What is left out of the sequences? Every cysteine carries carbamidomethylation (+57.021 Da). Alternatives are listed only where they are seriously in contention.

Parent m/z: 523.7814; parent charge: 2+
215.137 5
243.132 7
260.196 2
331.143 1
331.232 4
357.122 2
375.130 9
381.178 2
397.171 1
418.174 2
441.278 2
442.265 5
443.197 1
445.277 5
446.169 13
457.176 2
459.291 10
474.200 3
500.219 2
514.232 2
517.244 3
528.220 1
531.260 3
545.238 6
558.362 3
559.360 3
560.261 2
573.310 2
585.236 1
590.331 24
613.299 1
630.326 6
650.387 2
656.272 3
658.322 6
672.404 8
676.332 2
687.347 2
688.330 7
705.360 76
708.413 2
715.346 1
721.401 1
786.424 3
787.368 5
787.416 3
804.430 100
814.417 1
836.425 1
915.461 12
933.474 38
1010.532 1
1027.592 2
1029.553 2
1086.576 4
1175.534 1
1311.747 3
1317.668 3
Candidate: LEVN(deam)MQALK [firm]
PTMs: deamidation on N4 | Explained intensity: 77% | Backbone bonds with an ion: 7 of 8 | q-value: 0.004 | Species: Homo sapiens | Precursor neutral mass: 1045.548 Da
Fragment matches:
215.137 5 a2
243.132 7 b2
260.196 2 y2
331.143 1 int MQA
331.232 4 y3
357.122 2 unassigned
375.130 9 int N(deam)MQ
381.178 2 unassigned
397.171 1 unassigned
418.174 2 unassigned
441.278 2 y4-H2O
442.265 5 y4-NH3
443.197 1 unassigned
445.277 5 unassigned
446.169 13 int N(deam)MQA
457.176 2 unassigned
459.291 10 y4
474.200 3 int VN(deam)MQ
500.219 2 unassigned
514.232 2 unassigned
517.244 3 unassigned
528.220 1 unassigned
531.260 3 unassigned
545.238 6 unassigned
558.362 3 unassigned
559.360 3 unassigned
560.261 2 unassigned
573.310 2 y5-NH3
585.236 1 unassigned
590.331 24 y5
613.299 1 unassigned
630.326 6 unassigned
650.387 2 unassigned
656.272 3 unassigned
658.322 6 unassigned
672.404 8 unassigned
676.332 2 unassigned
687.347 2 unassigned
688.330 7 y6-NH3
705.360 76 y6
708.413 2 unassigned
715.346 1 unassigned
721.401 1 unassigned
786.424 3 unassigned
787.368 5 b7
787.416 3 y7-NH3
804.430 100 y7
814.417 1 unassigned
836.425 1 unassigned
915.461 12 y8-H2O
933.474 38 y8
1010.532 1 unassigned
1027.592 2 unassigned
1029.553 2 unassigned
1086.576 4 unassigned
1175.534 1 unassigned
1311.747 3 unassigned
1317.668 3 unassigned

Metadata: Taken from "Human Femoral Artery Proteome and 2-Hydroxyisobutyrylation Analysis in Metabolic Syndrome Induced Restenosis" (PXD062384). The biological material was derived from Homo sapiens. Enzyme used for proteolysis: trypsin. Data acquired on timsTOF Pro. Fragment peaks have been charge-reduced to 1+ wherever their charge could be determined.